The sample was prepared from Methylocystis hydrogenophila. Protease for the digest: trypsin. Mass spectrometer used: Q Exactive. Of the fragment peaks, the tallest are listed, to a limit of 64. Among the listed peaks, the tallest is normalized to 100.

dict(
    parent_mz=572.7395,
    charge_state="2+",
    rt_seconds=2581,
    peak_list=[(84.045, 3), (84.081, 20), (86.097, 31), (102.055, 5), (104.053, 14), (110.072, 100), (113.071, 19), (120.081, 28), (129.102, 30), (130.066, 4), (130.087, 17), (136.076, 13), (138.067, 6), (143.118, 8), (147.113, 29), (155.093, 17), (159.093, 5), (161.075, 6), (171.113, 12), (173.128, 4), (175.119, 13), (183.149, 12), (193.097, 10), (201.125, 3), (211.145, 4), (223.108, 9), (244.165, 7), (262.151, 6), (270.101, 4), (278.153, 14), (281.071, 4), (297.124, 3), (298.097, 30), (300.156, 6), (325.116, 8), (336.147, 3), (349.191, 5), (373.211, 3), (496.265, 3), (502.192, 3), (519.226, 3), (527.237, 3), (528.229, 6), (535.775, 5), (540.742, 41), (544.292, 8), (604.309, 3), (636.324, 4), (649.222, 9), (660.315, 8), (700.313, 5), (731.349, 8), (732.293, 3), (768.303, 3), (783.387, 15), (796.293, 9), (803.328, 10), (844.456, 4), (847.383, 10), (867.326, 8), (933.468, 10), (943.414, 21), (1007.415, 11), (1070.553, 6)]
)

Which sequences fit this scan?
HC(+57.02)FGM(+15.99)FAMK (high)

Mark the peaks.
imm K-NH3 84.08
imm M 104.05
imm H 110.07
imm F 120.08
y1-H2O+ 129.10
y1-NH3+ 130.09
y1+ 147.11
a2+ 270.10
y2+ 278.15
b2+ 298.10
b5++ 325.12
y3+ 349.19
y4+ 496.27
b4+ 502.19
prec-CH4SO++ 540.74
b5+ 649.22
y6+ 700.31
b6-CH4SO+ 732.29
y7-CH4SO+ 783.39
b6+ 796.29
b7-CH4SO+ 803.33
y7+ 847.38
b7+ 867.33
y8-CH4SO+ 943.41
y8+ 1007.42

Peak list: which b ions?
b2, b4, b5, b6 and b7.

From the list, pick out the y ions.
y1, y2, y3, y4, y6, y7 and y8.

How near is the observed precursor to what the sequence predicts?
-1.7 ppm, based on a calculated m/z of 572.7405.

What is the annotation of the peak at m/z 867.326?
The peak at m/z 867.326 is the ion b7+, which here means the first 7 residues (HCFGMFA), charge 1+.